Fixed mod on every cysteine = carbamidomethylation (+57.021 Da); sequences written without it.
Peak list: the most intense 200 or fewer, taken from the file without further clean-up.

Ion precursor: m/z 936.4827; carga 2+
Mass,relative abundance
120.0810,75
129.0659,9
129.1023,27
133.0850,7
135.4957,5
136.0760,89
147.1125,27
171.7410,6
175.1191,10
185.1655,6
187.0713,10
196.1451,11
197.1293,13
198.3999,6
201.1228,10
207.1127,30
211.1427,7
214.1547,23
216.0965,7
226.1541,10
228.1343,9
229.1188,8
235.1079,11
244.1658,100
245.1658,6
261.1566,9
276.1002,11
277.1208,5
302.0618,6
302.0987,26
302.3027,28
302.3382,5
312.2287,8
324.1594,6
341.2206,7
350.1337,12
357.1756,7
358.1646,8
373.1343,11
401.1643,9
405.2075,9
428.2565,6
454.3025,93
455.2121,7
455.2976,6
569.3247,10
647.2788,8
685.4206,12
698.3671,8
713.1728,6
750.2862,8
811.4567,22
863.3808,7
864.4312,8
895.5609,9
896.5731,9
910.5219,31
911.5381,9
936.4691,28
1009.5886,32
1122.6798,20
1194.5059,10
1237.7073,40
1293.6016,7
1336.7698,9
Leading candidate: YADGEVDIVVLEDPLPK [99%]
Calculated mass: 1870.9564 Da | Mass error: -3.0 ppm | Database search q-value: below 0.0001 | Species: Mus musculus | Measured neutral mass: 1870.951 Da | Order not fixed by the main ion series: Y1-A2, G4-E5, P14-L15
Identified fragments:
y1-H2O: 129.1023
Y immonium: 136.0760
y1: 147.1125
AD internal: 187.0713
EV-CO internal: 201.1228
a2: 207.1127
PL internal: 211.1427
y2-H2O: 226.1541
EV internal: 229.1188
b2: 235.1079
y2: 244.1658
DGE internal: 302.0987
IVV internal: 312.2287
b3: 350.1337
ADGE internal: 373.1343
DGEV internal: 401.1643
y4: 454.3025
LEDP internal: 455.2121
y5: 569.3247
y6: 698.3671
b7: 750.2862
y7: 811.4567
b8: 863.3808
y8: 910.5219
y9: 1009.5886
y10: 1122.6798
y11: 1237.7073
y12: 1336.7698

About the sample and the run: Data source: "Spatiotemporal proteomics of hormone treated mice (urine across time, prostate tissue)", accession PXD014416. This one is from Mus musculus. The sample: material: prostate; treatment: untreated; time: 8 weeks. The peptides come from proteins digested with trypsin. Run on Q Exactive, fragmented with HCD.